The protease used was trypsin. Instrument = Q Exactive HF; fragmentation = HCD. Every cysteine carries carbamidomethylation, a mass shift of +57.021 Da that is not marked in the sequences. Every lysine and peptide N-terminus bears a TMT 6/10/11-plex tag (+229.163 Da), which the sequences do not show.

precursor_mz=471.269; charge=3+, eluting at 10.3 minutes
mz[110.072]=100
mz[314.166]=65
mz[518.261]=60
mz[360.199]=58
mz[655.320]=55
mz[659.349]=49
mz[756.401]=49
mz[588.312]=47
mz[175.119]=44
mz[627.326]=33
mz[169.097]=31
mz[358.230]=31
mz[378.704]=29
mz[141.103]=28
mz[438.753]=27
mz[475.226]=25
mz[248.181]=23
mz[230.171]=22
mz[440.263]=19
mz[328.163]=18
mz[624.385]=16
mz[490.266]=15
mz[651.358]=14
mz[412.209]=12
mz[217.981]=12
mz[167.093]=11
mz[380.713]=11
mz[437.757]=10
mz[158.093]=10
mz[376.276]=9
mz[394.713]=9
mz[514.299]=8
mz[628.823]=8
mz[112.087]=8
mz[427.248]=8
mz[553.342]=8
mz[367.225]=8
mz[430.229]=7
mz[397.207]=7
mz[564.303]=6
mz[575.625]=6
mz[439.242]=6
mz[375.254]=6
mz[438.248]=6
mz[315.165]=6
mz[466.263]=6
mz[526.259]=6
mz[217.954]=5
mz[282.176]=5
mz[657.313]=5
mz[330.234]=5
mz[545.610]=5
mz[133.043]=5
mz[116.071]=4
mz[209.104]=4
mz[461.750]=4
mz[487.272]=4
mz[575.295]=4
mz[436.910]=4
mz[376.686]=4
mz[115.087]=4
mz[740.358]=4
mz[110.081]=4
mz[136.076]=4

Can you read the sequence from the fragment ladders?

The precursor has m/z 471.269 and charge 3+, which gives a neutral mass of 1410.785 Da.

From a start of water plus a proton (19.018), the y ions read from the C-terminal end:
y1 175.119: +156.101 = R
y 440.263: +265.144 = a gap, not read here
y 553.342: +113.079 = L/I
y 624.385: +71.043 = A
MH+ exceeds the last y ion by 787.41, corresponding to a gap, not read here

Reading the b ions from the N-terminus, with a proton (1.007) as the start:
b1 367.225: +366.218 = H with the terminal +229.16
b2 514.299: +147.074 = F
b3 651.358: +137.059 = H

Across the two ladders, b 651.358 to the complement of y 624.385: 137.06 = H

From these steps alone: HFHHAL[gap 265.144]R. Each L may be isoleucine.

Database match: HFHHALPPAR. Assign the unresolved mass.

PPA weighs 265.143, for the gap of 265.144.
Peptide mass: 1410.784 Da (calculated).

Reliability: almost certain
Peak annotations: 110.07: immonium H, 112.09: immonium R-NH3, 158.09: y(1)-NH3, 175.12: y(1), 230.17: cleaved tag, 367.23: b(1), 394.71: b(4)(2+), 430.23: b(5)(2+), 440.26: y(4), 514.30: b(2), 553.34: y(5), 624.39: y(6), 651.36: b(3)
Apparently also in the isolation window: QCHPALDGQR (3+), giving 360.20: y(3), 475.23: y(4), 518.26: b(2), 588.31: y(5), 655.32: b(3), 659.35: y(6), 756.40: y(7)